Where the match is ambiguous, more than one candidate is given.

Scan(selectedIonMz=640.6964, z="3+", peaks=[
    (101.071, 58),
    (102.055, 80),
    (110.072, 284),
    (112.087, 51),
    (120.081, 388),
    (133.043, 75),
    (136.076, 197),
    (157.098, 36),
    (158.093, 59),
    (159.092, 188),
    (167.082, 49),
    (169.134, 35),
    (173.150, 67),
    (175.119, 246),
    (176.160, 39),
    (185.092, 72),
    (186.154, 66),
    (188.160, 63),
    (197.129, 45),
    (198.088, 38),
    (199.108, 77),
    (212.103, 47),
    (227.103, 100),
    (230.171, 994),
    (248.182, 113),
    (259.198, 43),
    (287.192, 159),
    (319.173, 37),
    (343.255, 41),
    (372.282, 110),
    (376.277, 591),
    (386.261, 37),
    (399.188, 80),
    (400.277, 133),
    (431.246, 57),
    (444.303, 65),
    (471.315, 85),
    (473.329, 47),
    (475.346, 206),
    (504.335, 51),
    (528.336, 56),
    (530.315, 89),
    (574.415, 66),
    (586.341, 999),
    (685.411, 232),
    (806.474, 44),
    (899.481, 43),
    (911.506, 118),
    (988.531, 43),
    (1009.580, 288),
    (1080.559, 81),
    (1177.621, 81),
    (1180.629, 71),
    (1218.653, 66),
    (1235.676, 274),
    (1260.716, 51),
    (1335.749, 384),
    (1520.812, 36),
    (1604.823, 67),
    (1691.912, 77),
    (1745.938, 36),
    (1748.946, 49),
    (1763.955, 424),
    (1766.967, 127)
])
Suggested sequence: (tmt)-GIADVPEWFK(tmt)GSR [almost certain, 99%]
Calculated mass: 1919.0671 Da | Matched intensity: 51% | Cleavages seen: 8 of 12 | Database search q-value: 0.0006 | From protein: Acetoacetyl-CoA synthetase (AACS, Q86V21) | Location: 86-98 | Protein's organism: Homo sapiens | Order taken from the database: P6-E7, W8-K10, G11-S12
Assignments:
| m/z | ion |
|---|---|
| 102.055 | immonium E |
| 112.087 | immonium R-17 |
| 120.081 | immonium F |
| 158.093 | y1-17 |
| 159.092 | immonium W |
| 175.119 | y1 |
| 230.171 | tag ion |
| 259.198 | a1 |
| 287.192 | b1 |
| 319.173 | y3 |
| 372.282 | a2 |
| 400.277 | b2 |
| 471.315 | b3 |
| 586.341 | b4 |
| 685.411 | b5 |
| 806.474 | y5-17 |
| 911.506 | b7 |
| 1009.580 | y6 |
| 1218.653 | y8-17 |
| 1235.676 | y8 |
| 1520.812 | y11 |

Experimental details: Sample from Homo sapiens. Sample details: strain: iPSC line with NKX2-1 GFP and SFTPC tdTomato reporters; material: iPSC-derived alveolar epithelial type 2 cells; genotype: doxycycline-inducible KRAS G12D in AAVS1; extract: whole proteome; tmt mix: doxycycline vs vehicle. Proteins were subjected to digestion with trypsin. Recorded on Q Exactive HF-X. Fragment m/z values are singly charged equivalents where a charge could be assigned, and as recorded otherwise.